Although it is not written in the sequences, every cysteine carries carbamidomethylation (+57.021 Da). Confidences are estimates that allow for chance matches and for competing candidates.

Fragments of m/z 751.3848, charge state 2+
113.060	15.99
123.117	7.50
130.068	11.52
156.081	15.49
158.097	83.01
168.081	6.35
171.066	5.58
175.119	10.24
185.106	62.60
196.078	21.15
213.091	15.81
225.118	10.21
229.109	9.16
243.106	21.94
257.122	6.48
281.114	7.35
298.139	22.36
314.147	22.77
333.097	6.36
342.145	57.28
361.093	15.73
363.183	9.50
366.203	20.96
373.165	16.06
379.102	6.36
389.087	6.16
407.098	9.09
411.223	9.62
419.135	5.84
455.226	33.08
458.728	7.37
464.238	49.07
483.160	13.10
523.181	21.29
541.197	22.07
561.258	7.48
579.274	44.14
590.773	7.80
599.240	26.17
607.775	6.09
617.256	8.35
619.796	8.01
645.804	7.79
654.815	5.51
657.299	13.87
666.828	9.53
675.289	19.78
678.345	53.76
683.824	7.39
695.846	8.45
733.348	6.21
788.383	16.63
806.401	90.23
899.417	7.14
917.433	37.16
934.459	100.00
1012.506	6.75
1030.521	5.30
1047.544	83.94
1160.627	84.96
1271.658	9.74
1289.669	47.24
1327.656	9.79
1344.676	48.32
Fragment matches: 175.119 is y1; 185.106 is a1; 257.122 is QQ internal; 314.147 is a2; 342.145 is b2; 455.226 is b3; 458.728 is y8-H2O++; 561.258 is y5-H2O; 579.274 is y5; 678.345 is y6; 788.383 is y7-H2O; 806.401 is y7; 917.433 is y8-NH3; 934.459 is y8; 1030.521 is y9-NH3; 1047.544 is y9; 1160.627 is y10; 1271.658 is y11-H2O; 1289.669 is y11; 1327.656 is b11
Ranked matches: {"[Delta:H(2)C(2)]-WELLQQVDTSTR": "80%"}

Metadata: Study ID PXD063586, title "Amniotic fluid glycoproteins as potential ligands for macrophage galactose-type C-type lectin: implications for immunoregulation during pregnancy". Sample species: Homo sapiens. The sample: material: amniotic fluid. The protease here was trypsin. Spectra from Orbitrap Exploris 480.